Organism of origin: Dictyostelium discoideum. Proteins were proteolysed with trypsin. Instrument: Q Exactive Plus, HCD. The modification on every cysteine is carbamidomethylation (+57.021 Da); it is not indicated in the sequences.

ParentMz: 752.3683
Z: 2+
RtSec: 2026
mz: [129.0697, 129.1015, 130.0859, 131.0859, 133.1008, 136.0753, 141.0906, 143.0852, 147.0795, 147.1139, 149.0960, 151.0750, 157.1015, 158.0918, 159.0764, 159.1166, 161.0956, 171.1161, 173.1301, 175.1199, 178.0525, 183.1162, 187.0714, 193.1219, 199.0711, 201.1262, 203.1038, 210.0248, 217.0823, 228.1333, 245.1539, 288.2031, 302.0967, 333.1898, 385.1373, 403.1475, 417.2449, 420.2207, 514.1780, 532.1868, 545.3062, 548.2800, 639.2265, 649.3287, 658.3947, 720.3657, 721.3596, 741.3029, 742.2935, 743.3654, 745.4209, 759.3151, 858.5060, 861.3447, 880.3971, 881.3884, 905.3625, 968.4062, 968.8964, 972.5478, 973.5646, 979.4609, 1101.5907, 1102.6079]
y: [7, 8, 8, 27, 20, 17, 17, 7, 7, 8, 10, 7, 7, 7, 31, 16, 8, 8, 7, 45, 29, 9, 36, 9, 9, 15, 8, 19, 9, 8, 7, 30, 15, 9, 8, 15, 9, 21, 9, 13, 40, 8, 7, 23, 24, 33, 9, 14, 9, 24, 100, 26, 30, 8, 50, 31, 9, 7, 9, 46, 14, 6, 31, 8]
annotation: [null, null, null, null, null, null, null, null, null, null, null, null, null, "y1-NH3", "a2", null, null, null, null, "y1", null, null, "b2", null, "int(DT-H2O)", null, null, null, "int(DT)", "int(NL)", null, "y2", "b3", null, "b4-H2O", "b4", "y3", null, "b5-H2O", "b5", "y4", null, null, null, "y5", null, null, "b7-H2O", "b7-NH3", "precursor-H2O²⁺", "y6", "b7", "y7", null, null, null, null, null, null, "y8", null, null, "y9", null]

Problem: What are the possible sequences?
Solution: DADTENLSIQEIR [very high]

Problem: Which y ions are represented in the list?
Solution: y1, y2, y3, y4, y5, y6, y7, y8 and y9.

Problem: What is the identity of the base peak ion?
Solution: What appears at m/z 745.4209 is y6, namely the last 6 residues (SIQEIR), charge 1+.

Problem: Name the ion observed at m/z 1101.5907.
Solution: The peak at m/z 1101.5907 is assigned to y9, which represents the last 9 residues (ENLSIQEIR), charge 1+.